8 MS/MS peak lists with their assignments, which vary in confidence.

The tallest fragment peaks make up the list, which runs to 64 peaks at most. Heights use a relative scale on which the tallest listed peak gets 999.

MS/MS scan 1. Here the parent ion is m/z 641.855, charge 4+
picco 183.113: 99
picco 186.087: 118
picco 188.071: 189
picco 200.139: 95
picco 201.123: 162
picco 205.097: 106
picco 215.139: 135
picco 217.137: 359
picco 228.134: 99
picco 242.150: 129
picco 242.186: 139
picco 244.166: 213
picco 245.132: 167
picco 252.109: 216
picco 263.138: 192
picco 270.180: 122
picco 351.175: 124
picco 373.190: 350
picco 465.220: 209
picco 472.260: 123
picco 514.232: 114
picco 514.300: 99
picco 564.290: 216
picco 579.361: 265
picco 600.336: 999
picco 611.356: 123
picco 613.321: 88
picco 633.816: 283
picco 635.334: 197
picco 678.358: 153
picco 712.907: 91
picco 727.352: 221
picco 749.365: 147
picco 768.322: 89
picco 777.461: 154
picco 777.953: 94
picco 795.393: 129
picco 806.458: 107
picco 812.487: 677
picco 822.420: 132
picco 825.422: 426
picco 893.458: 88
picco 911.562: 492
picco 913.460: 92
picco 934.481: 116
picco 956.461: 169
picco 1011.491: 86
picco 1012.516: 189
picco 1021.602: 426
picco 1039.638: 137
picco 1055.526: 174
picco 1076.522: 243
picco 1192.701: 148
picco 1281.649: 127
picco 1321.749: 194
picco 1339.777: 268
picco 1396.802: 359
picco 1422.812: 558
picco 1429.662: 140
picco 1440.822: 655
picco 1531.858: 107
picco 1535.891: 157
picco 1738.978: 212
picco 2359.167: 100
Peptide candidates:
  TKLHVKPSISTFTLGQVNVHNPF (strong, 90%)
Chemical formula: C118H186N32O32
Theoretical neutral mass: 2563.3911 Da
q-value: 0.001
From protein: Vitellogenin (NEMVEDRAFT_v1g205229, A7S177)
Residues whose order the peaks leave open: T1-V5, K6-T11, G15-Q16, N18-V19, H20-N21, P22-F23
Fragment ions:
263.14 y2
514.23 y4
727.35 y6
1011.49 y9
579.36 b5
1192.70 b11
1339.78 b12
1440.82 b13
777.46 b14++
1738.98 b16
1321.75 b12-H2O
1422.81 b13-H2O
1535.89 b14-H2O
351.18 internal NVH
465.22 internal NVHN

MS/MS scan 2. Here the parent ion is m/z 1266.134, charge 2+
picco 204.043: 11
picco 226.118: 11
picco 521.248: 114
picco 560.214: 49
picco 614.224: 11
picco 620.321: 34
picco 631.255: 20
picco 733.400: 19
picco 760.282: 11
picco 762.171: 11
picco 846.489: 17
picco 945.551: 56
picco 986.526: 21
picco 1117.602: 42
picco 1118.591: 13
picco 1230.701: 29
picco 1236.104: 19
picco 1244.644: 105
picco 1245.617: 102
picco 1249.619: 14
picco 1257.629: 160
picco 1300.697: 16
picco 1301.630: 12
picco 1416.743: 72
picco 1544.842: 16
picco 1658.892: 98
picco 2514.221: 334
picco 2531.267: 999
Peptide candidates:
  (carb)-C(cam)LQDAEINKGEIGDVLLVGGMTR (strong, 90%)
Chemical formula: C105H179N31O37S2
Theoretical neutral mass: 2530.2520 Da
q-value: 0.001
From protein: Stress-70 protein, mitochondrial (NEMVEDRAFT_v1g86017, A7RLN7)
Residues whose order the peaks leave open: L2-D4, G10-E11, G13-D14, G19-R23
Fragment ions:
521.25 y5
620.32 y6
733.40 y7
846.49 y8
945.55 y9
1117.60 y11
1230.70 y12
1416.74 y14
1544.84 y15
1658.89 y16
986.53 y19++
204.04 b1
560.21 b4
631.26 b5
760.28 b6
614.22 b5-NH3
1257.63 parent-NH3++
2531.27 parent

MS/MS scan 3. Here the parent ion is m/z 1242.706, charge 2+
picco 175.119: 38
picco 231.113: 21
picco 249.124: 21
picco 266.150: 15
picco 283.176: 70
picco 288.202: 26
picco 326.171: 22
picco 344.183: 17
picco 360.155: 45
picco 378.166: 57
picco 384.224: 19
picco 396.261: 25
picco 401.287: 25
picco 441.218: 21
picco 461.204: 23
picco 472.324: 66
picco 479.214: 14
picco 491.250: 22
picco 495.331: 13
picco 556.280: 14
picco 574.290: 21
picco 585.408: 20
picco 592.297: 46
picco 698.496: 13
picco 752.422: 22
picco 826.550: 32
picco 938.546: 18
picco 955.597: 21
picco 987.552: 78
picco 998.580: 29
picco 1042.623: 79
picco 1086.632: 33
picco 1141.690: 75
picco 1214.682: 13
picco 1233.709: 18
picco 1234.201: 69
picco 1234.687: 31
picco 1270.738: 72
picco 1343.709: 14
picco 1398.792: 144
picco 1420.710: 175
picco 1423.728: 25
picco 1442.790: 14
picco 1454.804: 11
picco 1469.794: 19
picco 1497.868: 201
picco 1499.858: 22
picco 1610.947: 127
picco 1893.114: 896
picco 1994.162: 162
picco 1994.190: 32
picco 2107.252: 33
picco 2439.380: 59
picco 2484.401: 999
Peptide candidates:
  FTEITPK(cam)IVQEVSEQLIALLR (moderate, 75%)
Fragment ions:
175.12 y1
288.20 y2
401.29 y3
472.32 y4
585.41 y5
698.50 y6
826.55 y7
955.60 y8
1042.62 y9
1141.69 y10
1270.74 y11
1398.79 y12
1497.87 y13
1610.95 y14
1893.11 y16
1994.16 y17
2107.25 y18
249.12 b2
378.17 b3
491.25 b4
592.30 b5
987.55 b8
1214.68 b10
1343.71 b11
1442.79 b12
938.55 y16-NH3++
231.11 b2-H2O
360.16 b3-H2O
574.29 b5-H2O
1233.71 parent-H2O++
1234.20 parent-NH3++
2484.40 parent
283.18 internal PK(cam)
326.17 internal TEI-H2O
344.18 internal TEI
384.22 internal TPK(cam)
396.26 internal PK(cam)I
495.33 internal PK(cam)IV

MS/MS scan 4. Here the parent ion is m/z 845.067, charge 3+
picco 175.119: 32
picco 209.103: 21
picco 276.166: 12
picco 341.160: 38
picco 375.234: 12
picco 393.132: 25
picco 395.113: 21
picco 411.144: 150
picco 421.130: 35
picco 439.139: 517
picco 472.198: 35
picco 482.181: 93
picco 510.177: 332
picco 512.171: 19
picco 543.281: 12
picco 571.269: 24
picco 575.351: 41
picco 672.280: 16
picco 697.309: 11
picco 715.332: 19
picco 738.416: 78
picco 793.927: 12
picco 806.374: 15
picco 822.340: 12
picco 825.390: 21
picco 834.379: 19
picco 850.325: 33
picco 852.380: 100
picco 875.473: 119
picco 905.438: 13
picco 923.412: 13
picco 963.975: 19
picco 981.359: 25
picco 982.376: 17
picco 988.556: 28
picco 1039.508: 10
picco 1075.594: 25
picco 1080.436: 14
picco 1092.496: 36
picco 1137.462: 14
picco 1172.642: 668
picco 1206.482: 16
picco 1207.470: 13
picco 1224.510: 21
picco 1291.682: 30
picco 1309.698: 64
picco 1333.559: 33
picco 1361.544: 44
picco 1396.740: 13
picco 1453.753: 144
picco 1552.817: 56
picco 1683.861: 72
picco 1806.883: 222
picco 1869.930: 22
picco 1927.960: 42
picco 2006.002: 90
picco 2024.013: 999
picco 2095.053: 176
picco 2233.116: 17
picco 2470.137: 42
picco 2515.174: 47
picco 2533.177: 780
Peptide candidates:
  C(pyrocam)GTHAPGWMVGSHPSLHYSLVTR (moderate, 70%)
Fragment ions:
175.12 y1
276.17 y2
375.23 y3
575.35 y5
738.42 y6
875.47 y7
988.56 y8
1075.59 y9
1172.64 y10
1309.70 y11
1396.74 y12
1453.75 y13
1552.82 y14
1683.86 y15
1869.93 y16
2024.01 y18
2095.05 y19
439.14 b4
510.18 b5
850.33 b8
1080.44 b10
1137.46 b11
1361.54 b13
1291.68 y11-H2O
2006.00 y18-H2O
1039.51 y19-NH3++
421.13 b4-H2O
482.18 b9-H2O++
1206.48 b12-H2O
672.28 b13-H2O++
411.14 a4
822.34 a8
1333.56 a13
2533.18 parent
209.10 internal HA
341.16 internal PGW
472.20 internal PGWM
571.27 internal PGWMV

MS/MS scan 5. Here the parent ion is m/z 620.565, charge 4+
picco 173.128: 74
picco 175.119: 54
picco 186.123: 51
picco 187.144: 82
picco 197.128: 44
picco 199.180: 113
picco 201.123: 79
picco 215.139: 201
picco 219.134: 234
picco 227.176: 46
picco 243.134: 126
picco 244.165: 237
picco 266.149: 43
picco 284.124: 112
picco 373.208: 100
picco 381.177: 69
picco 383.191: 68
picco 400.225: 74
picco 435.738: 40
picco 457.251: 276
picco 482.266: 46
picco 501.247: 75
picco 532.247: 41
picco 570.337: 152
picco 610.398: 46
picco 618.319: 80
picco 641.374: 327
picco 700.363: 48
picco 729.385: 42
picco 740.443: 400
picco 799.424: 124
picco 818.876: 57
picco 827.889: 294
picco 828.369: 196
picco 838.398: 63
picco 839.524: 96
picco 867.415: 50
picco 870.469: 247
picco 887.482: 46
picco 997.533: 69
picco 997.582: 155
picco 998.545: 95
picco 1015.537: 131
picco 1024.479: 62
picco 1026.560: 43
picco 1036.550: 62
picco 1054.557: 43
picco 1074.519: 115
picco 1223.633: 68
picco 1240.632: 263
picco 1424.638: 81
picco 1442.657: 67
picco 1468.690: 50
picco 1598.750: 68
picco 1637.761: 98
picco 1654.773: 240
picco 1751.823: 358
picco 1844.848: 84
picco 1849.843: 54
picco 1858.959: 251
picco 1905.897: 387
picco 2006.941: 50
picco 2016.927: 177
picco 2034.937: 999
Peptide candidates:
  GKWEPHTGHHTSLEGPPGEILTV (strong, 90%)
Chemical formula: C111H167N31O34
Theoretical neutral mass: 2478.2292 Da
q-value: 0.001
Residues whose order the peaks leave open: G1-K2, W3-E4, P5-G15, P17-G18, T22-V23
Fragment ions:
219.13 y2
186.12 b2
501.25 b4
1654.77 b15
827.89 b15++
1751.82 b16
1905.90 b18
2034.94 b19
1074.52 b20++
201.12 y2-H2O
818.88 b15-H2O++
867.42 b16-H2O++
2016.93 b19-H2O
2006.94 a19
284.12 internal EGP
381.18 internal EGPP

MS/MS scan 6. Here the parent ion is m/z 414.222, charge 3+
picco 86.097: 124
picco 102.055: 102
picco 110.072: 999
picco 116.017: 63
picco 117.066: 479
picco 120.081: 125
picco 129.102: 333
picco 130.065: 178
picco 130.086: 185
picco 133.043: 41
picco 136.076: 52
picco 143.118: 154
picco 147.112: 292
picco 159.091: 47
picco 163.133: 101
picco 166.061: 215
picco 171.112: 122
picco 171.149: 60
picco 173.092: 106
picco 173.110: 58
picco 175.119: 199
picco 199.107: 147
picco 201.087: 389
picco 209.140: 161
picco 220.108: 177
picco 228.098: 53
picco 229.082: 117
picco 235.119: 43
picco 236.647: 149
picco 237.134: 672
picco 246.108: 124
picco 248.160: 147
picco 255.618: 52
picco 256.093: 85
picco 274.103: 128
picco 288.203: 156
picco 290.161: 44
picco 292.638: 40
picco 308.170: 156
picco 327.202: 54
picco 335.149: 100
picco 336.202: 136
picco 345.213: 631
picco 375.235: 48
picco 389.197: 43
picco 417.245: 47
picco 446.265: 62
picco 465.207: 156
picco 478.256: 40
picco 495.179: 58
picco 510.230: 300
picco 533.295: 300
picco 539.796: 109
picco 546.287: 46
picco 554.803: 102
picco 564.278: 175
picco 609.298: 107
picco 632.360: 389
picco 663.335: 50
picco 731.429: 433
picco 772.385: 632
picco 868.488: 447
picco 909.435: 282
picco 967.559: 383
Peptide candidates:
  (cam)-SEVHVVSTPTK (moderate, 65%)
  SE(cam)VHVVSTPTK (very weak, 5%)
The fragments leave the site open.
Fragment ions, assuming the first:
147.11 y1
248.16 y2
345.21 y3
173.11 y3++
446.27 y4
533.30 y5
632.36 y6
731.43 y7
868.49 y8
967.56 y9
274.10 b2
510.23 b4
255.62 b4++
609.30 b5
129.10 y1-H2O
130.09 y1-NH3
327.20 y3-H2O
308.17 y6-NH3++
539.80 y10-H2O++
256.09 b2-H2O
389.20 b7-H2O++
117.07 a1
246.11 a2
171.11 internal TP-CO
199.11 internal TP
209.14 internal VH-CO
237.13 internal VH
336.20 internal VHV
102.06 imm. E
110.07 imm. H

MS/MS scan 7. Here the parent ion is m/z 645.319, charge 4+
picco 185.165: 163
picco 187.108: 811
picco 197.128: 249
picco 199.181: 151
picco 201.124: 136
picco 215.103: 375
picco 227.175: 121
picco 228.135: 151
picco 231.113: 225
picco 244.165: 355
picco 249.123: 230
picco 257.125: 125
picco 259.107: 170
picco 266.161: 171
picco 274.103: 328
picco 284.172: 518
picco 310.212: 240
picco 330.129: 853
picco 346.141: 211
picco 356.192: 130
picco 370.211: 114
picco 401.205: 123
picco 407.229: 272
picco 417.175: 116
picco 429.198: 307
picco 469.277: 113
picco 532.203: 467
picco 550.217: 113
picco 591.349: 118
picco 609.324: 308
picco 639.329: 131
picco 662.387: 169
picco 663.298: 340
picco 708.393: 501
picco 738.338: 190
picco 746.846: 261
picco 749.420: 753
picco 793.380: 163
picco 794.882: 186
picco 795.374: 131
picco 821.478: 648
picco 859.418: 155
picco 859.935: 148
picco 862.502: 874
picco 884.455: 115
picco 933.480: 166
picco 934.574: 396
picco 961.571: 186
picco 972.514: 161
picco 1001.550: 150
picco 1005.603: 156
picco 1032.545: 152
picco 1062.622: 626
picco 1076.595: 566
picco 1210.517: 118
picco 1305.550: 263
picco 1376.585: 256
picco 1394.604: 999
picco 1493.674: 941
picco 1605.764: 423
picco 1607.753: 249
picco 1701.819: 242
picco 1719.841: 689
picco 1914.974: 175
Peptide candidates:
  EFSADIPVLIVAQN(deam)GHAAWC(cam)NHK (weak, 40%)
  EFSADIPVLIVAQNGHAAWC(cam)NHK with an M+1 precursor (very weak, 25%)
  EFSADIPVLIVAQNGHAAWC(cam)N(deam)HK (very weak, 15%)
  EFSADIPVLIVAQ(deam)NGHAAWC(cam)NHK (very weak, 5%)
Fragment ions, assuming the first:
284.17 y2
1394.60 y12
1493.67 y13
1719.84 y15
639.33 y17+++
550.22 b5
663.30 b6
859.42 b8
972.51 b9
266.16 y2-H2O
795.37 y14-NH3++
259.11 b2-H2O
346.14 b3-H2O
417.18 b4-H2O
532.20 b5-H2O
249.12 a2
274.10 internal SAD
310.21 internal IPV

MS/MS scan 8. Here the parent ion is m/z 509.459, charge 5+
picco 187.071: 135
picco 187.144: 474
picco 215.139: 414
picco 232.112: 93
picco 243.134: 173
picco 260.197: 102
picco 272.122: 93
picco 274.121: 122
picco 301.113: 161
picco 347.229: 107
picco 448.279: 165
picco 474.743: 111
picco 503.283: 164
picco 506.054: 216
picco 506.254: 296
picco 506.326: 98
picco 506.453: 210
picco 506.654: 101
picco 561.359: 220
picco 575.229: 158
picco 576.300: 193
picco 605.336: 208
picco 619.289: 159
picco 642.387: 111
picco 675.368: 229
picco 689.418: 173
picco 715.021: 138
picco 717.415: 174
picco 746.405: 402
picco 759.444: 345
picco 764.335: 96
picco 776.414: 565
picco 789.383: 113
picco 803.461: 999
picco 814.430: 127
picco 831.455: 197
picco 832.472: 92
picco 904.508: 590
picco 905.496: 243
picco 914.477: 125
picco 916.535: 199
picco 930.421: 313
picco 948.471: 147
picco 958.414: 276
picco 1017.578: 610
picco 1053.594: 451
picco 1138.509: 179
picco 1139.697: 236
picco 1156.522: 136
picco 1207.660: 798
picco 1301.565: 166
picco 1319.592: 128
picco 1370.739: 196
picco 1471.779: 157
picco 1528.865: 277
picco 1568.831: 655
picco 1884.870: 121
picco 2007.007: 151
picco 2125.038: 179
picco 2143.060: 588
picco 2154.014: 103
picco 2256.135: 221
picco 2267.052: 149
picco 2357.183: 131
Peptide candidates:
  WTIHQDH(cam)PTYPGHARPFANIK (moderate, 65%)
  WTIH(cam)QDHPTYPGHARPFANIK (very weak, 5%)
The fragments leave the site open.
Fragment ions, assuming the first:
260.20 y2
916.54 y8
1053.59 y9
1207.66 y11
1370.74 y12
1471.78 y13
1568.83 y14
2143.06 y18
715.02 y18+++
2256.14 y19
2357.18 y20
2125.04 y18-H2O
764.34 b6-NH3
958.41 b7-NH3
1156.52 b9-NH3
2267.05 b19-NH3
506.05 parent-NH3^5
575.23 internal HQDH(cam)
506.25 parent-NH3^5 M+1
506.45 parent-NH3^5 M+2
506.65 parent-NH3^5 M+3

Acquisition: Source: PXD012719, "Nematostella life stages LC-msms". Source organism: Nematostella vectensis. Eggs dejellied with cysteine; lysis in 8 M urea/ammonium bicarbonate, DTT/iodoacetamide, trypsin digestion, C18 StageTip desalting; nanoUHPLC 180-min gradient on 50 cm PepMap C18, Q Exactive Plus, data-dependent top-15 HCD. The protease here was trypsin. Fragment m/z values are singly charged equivalents where a charge could be assigned, and as recorded otherwise.